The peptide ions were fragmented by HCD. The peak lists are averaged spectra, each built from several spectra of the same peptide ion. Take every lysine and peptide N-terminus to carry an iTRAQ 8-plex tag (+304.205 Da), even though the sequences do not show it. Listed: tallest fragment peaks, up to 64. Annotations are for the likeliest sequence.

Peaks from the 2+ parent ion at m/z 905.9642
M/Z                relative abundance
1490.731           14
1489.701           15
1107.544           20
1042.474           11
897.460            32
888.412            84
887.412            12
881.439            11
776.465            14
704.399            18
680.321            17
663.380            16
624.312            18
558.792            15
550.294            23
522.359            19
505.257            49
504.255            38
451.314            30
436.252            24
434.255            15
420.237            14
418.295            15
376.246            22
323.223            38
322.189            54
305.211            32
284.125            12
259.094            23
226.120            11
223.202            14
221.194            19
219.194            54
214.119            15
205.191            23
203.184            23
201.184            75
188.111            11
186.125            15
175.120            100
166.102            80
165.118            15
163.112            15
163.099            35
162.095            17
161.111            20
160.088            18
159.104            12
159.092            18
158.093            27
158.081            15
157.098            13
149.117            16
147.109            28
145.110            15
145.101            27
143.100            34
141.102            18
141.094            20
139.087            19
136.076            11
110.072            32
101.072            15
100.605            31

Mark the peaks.
158.093 -> y_1-NH3, 159.092 -> immonium W, 175.120 -> y_1, 305.211 -> cleaved tag, 322.189 -> y_2, 558.792 -> b_6^2, 624.312 -> b_7^2, 704.399 -> b_3, 881.439 -> y_6, 897.460 -> p-NH3^2, 1107.544 -> y_8

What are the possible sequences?
RNEPEWMLEFR
How sure: near certain, 99%

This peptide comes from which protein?
Iron-sulfur cluster assembly protein SufB (sufB, P77522), residues 50 to 60.

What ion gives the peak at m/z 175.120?
That's y_1 at m/z 175.120, in other words the last residue (R), charge 1+.

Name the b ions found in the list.
b3, b6 and b7.